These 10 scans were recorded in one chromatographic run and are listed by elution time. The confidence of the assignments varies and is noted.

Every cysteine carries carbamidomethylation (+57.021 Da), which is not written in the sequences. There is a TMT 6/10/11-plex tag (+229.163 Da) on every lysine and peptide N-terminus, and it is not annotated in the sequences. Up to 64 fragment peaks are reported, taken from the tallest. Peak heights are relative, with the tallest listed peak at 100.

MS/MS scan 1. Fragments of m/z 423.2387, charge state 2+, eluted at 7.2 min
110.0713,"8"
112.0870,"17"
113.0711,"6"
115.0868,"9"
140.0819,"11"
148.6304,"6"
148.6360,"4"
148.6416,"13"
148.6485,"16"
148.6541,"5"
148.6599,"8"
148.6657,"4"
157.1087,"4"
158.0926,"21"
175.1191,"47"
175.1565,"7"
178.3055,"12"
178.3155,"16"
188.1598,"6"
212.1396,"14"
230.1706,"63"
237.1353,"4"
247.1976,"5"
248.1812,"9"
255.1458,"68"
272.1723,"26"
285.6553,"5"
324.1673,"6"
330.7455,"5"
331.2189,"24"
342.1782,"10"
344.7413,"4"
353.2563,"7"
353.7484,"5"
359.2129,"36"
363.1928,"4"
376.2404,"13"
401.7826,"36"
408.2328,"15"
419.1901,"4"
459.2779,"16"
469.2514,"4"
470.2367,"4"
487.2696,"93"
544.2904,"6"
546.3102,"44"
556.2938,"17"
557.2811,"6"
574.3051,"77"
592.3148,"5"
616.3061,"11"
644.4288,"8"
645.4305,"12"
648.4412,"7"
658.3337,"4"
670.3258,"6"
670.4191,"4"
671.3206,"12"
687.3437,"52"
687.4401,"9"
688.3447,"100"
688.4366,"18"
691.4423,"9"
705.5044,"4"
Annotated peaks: no ion series assigned
Suggested sequence: unidentified
Measured neutral mass: 844.463 Da

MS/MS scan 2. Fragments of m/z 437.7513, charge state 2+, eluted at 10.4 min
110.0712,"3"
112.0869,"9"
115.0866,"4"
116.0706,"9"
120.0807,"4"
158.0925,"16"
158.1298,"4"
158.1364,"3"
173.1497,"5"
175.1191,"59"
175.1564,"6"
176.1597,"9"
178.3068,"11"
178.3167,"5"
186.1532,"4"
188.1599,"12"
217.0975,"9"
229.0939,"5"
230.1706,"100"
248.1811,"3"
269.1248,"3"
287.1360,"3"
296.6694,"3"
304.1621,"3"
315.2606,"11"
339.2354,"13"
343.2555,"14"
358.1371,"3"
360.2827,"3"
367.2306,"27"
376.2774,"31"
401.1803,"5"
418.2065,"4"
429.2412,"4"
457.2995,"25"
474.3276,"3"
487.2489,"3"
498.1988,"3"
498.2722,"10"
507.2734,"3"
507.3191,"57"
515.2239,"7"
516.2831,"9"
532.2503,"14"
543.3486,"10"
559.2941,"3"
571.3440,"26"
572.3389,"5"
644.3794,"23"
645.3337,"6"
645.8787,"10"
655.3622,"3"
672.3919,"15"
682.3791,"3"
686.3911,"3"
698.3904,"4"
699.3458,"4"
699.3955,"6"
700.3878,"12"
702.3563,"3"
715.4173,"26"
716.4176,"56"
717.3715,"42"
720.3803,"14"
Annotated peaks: 112.0869: imm R-NH3 | 158.0925: y1-NH3 | 175.1191: y1 | 229.0939: int(GGGG) | 230.1706: whole tag | 287.1360: y2-NH3 | 304.1621: y2 | 315.2606: a1 | 343.2555: b1 | 401.1803: y4-NH3 | 418.2065: y4 | 429.2412: precursor-NH3^2 | 457.2995: b3 | 515.2239: y6-NH3 | 532.2503: y6 | 543.3486: a5 | 571.3440: b5 | 672.3919: a6 | 682.3791: b6-H2O | 700.3878: b6
Suggested sequence: LGGGGER
Probability: 0.30
Measured neutral mass: 873.488 Da

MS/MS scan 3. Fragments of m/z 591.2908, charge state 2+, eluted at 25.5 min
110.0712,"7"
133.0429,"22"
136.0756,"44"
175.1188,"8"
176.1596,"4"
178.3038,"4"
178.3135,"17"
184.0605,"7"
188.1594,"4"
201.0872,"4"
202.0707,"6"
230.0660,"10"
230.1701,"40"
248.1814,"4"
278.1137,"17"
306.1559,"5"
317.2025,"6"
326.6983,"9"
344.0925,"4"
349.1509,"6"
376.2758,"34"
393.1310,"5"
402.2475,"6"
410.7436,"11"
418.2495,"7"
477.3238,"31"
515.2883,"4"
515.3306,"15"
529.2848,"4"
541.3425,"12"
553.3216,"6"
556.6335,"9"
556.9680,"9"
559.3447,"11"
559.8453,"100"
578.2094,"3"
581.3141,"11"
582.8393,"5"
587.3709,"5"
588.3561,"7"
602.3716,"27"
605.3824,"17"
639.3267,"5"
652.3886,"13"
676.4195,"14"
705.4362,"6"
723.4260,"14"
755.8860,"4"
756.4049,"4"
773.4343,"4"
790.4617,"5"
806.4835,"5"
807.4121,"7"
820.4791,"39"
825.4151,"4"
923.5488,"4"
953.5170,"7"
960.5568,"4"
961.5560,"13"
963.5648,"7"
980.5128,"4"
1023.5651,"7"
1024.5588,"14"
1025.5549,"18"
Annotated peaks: no ion series assigned
Suggested sequence: none found
Measured neutral mass: 1180.567 Da

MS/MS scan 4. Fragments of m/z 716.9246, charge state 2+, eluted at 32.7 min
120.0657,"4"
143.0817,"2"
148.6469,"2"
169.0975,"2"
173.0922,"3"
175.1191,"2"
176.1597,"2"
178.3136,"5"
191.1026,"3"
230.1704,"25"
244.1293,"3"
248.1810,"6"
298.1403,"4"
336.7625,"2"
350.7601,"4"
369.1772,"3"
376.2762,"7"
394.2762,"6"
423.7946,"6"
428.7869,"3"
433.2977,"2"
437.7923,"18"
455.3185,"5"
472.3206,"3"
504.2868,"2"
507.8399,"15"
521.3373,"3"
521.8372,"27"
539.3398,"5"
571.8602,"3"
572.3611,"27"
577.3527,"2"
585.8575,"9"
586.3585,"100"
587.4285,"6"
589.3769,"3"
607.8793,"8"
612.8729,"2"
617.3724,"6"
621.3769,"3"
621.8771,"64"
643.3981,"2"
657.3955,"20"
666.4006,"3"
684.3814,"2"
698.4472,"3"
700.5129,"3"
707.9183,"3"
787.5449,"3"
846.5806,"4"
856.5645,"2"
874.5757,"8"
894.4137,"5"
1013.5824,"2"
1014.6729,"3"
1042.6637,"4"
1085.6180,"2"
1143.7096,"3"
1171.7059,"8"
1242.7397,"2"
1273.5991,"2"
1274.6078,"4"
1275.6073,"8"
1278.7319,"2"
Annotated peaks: 120.0657: y1 | 143.0817: int(AA) | 169.0975: int(PA) | 173.0922: y2-H2O | 191.1026: y2 | 230.1704: whole tag | 244.1293: y3-H2O | 298.1403: int(PAE) | 369.1772: int(PAEA) | 521.8372: b6^2 | 577.3527: b7-H2O^2 | 586.3585: b7^2 | 587.4285: b1 | 612.8729: b8-H2O^2 | 621.8771: b8^2 | 657.3955: b9^2 | 700.5129: b2 | 707.9183: precursor-H2O^2 | 787.5449: b3 | 846.5806: a4 | 856.5645: b4-H2O | 874.5757: b4 | 1014.6729: a6 | 1042.6637: b6 | 1143.7096: a7 | 1171.7059: b7 | 1242.7397: b8
Suggested sequence: KLSSPAEAAT
Probability: 0.98
Mods: only the fixed ones | Precursor error: +0.5 ppm | Measured neutral mass: 1431.835 Da

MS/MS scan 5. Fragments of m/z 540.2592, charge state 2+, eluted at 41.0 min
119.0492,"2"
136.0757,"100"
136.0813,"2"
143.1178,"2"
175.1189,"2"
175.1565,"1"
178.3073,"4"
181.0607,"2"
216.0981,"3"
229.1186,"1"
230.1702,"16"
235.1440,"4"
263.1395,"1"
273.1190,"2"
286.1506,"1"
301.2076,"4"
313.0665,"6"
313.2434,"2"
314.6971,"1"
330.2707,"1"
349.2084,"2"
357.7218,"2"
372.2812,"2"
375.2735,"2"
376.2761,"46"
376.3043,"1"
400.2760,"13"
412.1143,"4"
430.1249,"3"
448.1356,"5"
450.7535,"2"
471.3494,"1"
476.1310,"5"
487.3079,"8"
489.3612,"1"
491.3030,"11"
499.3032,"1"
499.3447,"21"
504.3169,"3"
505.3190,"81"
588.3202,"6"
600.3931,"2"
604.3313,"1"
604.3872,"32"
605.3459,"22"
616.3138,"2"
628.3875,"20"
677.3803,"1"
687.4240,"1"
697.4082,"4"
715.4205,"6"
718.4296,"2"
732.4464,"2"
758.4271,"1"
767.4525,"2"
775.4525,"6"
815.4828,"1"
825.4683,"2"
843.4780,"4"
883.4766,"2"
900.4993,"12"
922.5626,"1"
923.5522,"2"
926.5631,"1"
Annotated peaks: no ion series assigned
Suggested sequence: unknown
Measured neutral mass: 1078.504 Da

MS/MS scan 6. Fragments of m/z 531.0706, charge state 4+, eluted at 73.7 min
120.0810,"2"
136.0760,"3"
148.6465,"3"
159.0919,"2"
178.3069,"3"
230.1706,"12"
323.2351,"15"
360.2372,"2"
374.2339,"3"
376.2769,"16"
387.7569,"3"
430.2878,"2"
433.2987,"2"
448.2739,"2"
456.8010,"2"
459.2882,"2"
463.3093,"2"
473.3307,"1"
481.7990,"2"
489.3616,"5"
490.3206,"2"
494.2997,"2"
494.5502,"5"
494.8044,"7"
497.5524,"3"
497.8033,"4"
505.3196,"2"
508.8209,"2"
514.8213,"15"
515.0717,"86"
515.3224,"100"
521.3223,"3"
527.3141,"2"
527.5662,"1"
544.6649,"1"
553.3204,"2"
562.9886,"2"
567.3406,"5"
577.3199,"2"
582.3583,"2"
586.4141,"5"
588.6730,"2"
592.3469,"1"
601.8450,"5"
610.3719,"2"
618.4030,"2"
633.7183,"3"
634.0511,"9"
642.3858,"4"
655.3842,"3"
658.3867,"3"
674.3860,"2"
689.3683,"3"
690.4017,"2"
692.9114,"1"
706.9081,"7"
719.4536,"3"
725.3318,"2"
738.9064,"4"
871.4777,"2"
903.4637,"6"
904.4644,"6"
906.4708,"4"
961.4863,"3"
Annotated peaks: 230.1706: whole tag | 323.2351: y3^2 | 376.2769: y1 | 387.7569: y4^2 | 508.8209: y6^2 | 515.0717: precursor-CH4SO^4 | 515.3224: precursor-CH4SO^4 isotope | 544.6649: y9^3 | 553.3204: b5^2 | 582.3583: y10^3 | 674.3860: b7^2 | 738.9064: b8^2
Suggested sequence: M(ox)LKEEIEELRK
Probability: 0.55
Measured neutral mass: 2120.253 Da

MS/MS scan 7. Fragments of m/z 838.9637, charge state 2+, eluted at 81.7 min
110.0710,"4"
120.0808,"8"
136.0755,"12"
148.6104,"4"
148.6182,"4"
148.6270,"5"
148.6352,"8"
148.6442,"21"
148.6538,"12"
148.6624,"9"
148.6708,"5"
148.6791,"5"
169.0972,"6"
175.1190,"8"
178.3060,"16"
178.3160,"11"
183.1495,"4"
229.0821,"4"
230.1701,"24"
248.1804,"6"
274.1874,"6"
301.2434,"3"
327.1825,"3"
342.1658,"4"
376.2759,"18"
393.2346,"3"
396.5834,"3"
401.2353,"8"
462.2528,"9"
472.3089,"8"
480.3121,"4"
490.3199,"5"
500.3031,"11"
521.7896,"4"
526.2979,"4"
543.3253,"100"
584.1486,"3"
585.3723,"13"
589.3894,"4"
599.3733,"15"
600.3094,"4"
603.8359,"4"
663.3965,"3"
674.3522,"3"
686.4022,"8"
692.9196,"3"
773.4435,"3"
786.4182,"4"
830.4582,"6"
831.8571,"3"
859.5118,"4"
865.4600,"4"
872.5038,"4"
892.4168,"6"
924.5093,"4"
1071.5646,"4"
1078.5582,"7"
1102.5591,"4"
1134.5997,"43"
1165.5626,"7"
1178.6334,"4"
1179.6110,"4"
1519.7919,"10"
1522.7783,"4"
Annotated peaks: 120.0808: imm F | 169.0972: int(PA) | 175.1190: y1 | 230.1701: whole tag | 401.2353: b2 | 472.3089: a3 | 500.3031: b3 | 526.2979: y5-NH3 | 543.3253: y5 | 599.3733: b4 | 686.4022: b5 | 773.4435: b6 | 872.5038: b7 | 1078.5582: y10 | 1134.5997: b9
Suggested sequence: GNVVSSVFDPALSR
Probability: 0.90
Mods: only the fixed ones | Precursor error: +1.9 ppm | Measured neutral mass: 1675.913 Da

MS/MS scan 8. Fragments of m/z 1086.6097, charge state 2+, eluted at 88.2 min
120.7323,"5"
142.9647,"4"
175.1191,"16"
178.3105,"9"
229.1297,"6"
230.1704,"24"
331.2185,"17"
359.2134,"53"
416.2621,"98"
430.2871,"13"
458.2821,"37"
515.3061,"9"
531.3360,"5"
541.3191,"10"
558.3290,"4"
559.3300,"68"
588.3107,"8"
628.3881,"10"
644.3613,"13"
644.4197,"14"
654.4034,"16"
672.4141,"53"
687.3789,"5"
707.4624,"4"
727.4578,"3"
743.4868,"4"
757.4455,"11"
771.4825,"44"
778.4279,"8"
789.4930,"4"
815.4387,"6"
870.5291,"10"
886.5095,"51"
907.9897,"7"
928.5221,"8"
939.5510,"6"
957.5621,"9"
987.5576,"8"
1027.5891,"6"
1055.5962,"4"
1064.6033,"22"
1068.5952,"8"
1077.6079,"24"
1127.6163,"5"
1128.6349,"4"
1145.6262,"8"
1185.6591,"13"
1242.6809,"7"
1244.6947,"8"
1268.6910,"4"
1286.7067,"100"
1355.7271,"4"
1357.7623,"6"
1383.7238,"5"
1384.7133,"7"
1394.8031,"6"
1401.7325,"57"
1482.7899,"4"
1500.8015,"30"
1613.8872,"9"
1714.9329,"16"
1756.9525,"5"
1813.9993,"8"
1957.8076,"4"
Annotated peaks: no ion series assigned
Suggested sequence: unidentified
Measured neutral mass: 2171.205 Da
Some peaks fit a peptide that may have been co-isolated: EVTIVNTGTVLQVGDGIAR (2+), giving 175.1191: y1 | 416.2621: y4 | 458.2821: b2 | 559.3300: b3 | 588.3107: y6 | 672.4141: b4 | 687.3789: y7 | 771.4825: b5 | 815.4387: y8 | 928.5221: y9 | 1027.5891: y10 | 1128.6349: y11 | 1185.6591: y12 | 1286.7067: y13

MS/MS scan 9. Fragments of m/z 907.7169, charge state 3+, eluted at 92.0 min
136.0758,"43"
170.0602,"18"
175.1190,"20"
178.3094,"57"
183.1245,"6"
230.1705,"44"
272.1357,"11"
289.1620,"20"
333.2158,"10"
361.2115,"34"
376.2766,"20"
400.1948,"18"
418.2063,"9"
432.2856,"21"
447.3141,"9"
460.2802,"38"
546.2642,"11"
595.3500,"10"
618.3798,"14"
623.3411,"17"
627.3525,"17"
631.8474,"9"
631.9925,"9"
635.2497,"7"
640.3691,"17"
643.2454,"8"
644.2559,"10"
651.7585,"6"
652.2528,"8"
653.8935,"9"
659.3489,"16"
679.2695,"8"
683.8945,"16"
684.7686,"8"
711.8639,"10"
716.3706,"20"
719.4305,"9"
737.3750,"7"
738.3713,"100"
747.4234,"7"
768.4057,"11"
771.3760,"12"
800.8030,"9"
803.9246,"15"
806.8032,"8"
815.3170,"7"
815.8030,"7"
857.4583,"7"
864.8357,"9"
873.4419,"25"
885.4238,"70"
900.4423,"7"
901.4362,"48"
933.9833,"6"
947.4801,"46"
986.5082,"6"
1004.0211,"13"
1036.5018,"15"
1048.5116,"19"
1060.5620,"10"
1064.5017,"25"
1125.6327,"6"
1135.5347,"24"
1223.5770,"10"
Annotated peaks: no ion series assigned
Suggested sequence: no confident match
Measured neutral mass: 2720.129 Da

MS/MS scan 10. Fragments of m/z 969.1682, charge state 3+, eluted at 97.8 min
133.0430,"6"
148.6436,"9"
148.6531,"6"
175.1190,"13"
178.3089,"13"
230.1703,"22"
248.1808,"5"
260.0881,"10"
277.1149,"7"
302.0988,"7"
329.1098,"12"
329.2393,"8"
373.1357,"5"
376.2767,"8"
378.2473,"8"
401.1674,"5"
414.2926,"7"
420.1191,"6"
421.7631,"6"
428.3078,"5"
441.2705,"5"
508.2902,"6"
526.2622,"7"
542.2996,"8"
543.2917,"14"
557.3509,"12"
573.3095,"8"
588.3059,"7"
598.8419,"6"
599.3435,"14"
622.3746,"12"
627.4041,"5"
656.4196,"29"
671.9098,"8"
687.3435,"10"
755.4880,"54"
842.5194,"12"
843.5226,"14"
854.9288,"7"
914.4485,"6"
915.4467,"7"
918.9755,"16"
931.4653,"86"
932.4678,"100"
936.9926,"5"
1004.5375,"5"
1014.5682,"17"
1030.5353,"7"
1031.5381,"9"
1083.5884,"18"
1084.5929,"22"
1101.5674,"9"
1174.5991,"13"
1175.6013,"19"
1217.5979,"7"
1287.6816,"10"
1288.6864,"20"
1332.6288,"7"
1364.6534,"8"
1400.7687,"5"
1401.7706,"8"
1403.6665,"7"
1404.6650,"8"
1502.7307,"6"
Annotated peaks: no ion series assigned
Suggested sequence: not identified
Measured neutral mass: 2904.483 Da
Some peaks fit a peptide that may have been co-isolated: VVEVVSGDCLIVADDAVPFGSPAAER (3+), giving 175.1190: y1 | 428.3078: b2 | 543.2917: y5 | 557.3509: b3 | 656.4196: b4 | 687.3435: y7 | 755.4880: b5 | 842.5194: b6 | 931.4653: y9 | 1014.5682: b8 | 1030.5353: y10 | 1101.5674: y11 | 1174.5991: b9 | 1287.6816: b10 | 1400.7687: b11

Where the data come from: The sample was obtained from Arabidopsis thaliana. Enzyme used for proteolysis: trypsin. The mass spectrometer used was Orbitrap Fusion Lumos, with HCD as the fragmentation method.